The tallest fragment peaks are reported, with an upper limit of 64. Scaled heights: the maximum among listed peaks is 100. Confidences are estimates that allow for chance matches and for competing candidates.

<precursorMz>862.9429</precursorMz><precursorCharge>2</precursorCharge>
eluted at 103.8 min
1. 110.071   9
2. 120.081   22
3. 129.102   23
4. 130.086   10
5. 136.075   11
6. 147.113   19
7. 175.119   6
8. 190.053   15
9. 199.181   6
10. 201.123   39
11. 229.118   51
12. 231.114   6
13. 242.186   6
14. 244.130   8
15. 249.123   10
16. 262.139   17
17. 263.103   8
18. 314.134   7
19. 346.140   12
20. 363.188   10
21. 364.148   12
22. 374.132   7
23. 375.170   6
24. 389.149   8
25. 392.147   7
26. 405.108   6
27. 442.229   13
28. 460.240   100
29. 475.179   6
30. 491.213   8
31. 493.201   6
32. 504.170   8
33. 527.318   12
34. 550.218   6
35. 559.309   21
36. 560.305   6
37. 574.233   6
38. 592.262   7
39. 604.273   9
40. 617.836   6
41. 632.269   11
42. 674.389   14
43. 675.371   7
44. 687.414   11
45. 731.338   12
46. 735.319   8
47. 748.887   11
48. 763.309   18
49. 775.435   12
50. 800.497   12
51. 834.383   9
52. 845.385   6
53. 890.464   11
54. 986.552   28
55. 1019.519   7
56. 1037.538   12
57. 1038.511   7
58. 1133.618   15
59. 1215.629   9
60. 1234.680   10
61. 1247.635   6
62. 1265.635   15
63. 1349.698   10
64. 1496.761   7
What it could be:
#1 VEFDTFGELKVPTDK	firm
PTMs: none
Chemical formula: C79H121N17O26
Monoisotopic mass: 1723.8669 Da
Error: +2.5 ppm
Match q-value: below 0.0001
Source protein: Fumarate hydratase, mitochondrial (Fh, P97807)
Species: Mus musculus
Labelled peaks: 460.240: y4; 229.118: b2; 201.123: a2; 986.552: y9; 129.102: y1-H2O; 120.081: immonium F; 559.309: y5; 147.113: y1; 262.139: y2; 1265.635: b11; 1133.618: y10; 442.229: y4-H2O; 364.148: int. FDT; 800.497: y7; 346.140: int. FDT-H2O; 748.887: y13²⁺; 1234.680: y11; 130.086: y1-NH3; 1349.698: y12; 363.188: y3; 249.123: int. TF; 263.103: int. FD; 244.130: y2-H2O; 491.213: b4; 314.134: int. PTD; 392.147: int. EFD; 592.262: b5; 1496.761: y13; 374.132: int. EFD-H2O; 617.836: y11²⁺; 1247.635: b11-H2O; 231.114: int. TF-H2O; 242.186: int. LK

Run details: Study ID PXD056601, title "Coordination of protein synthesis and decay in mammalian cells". The sample was obtained from Mus musculus. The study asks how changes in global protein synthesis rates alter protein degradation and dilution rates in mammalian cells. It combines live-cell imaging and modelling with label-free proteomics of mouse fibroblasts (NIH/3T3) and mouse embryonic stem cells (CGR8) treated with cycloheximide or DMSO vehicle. Peptides were produced with trypsin as the protease. Peptides were fragmented with HCD and the spectra were recorded on Orbitrap Exploris 480.